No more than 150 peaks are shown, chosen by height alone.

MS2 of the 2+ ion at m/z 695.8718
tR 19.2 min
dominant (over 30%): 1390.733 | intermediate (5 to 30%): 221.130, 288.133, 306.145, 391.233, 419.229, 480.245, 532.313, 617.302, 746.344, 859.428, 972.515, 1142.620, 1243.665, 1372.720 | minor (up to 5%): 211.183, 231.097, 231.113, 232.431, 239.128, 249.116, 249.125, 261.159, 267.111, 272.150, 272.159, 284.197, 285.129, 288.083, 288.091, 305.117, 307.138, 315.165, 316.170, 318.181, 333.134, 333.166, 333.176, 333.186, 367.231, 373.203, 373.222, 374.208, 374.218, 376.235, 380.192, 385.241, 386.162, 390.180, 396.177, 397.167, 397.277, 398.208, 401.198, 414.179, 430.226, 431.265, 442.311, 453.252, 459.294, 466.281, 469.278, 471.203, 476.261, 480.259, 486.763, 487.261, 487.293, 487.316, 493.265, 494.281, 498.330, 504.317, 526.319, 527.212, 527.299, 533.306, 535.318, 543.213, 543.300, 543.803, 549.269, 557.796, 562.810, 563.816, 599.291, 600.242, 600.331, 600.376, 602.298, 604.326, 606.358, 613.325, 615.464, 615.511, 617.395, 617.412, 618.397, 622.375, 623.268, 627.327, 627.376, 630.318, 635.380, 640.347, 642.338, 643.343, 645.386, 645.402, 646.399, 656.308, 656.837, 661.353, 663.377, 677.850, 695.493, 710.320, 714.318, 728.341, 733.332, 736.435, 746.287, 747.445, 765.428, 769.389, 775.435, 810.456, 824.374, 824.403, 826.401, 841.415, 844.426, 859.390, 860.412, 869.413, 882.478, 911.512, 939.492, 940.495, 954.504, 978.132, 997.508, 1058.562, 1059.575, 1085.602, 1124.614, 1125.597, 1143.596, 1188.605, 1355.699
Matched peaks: 333.176 y3 | 480.245 y4 | 617.302 y5 | 746.344 y6 | 859.428 y7 | 972.515 y8 | 486.763 y8²⁺ | 1085.602 y9 | 543.300 y9²⁺ | 1142.620 y10 | 1243.665 y11 | 249.125 b2 | 306.145 b3 | 419.229 b4 | 532.313 b5 | 645.402 b6 | 1058.562 b9 | 315.165 y3-H2O | 599.291 y5-H2O | 728.341 y6-H2O | 841.415 y7-H2O | 954.504 y8-H2O | 1124.614 y10-H2O | 1125.597 y10-NH3 | 562.810 y10-H2O²⁺ | 613.325 y11-H2O²⁺ | 231.113 b2-H2O | 288.133 b3-H2O | 221.130 a2 | 391.233 a4 | 504.317 a5 | 1390.733 prec | 267.111 internal-EH | 272.159 internal-TGL | 284.197 internal-GLL | 380.192 internal-IEH | 385.241 internal-TGLL | 414.179 internal-EHF | 316.170 y3-H2O 13C | 487.261 y8²⁺ 13C | 543.803 y9²⁺ 13C | 1059.575 b9 13C
Top candidate: FTGLLIEHFEGK
Estimated probability: 0.99
Competing matches: none
Elemental formula: C66H99N15O18
Calculated monoisotopic mass: 1389.7293 Da
Precursor error: -0.1 ppm
Intensity explained: 76%
Source protein: Threonine--tRNA ligase (thrS, B2UMJ4)
Position in protein: 510-521
Taxon: Akkermansia muciniphila
Observed mass: 1389.729 Da

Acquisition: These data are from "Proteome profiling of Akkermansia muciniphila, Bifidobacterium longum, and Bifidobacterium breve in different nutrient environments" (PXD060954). organism=Akkermansia muciniphila ATCC BAA-835. Sample conditions: strain: ATCC BAA-835; treatment: monoculture; medium: BHI base medium; material: cell pellet; time: 24 h. The protein sample was treated with trypsin for digestion. Recorded on timsTOF Pro.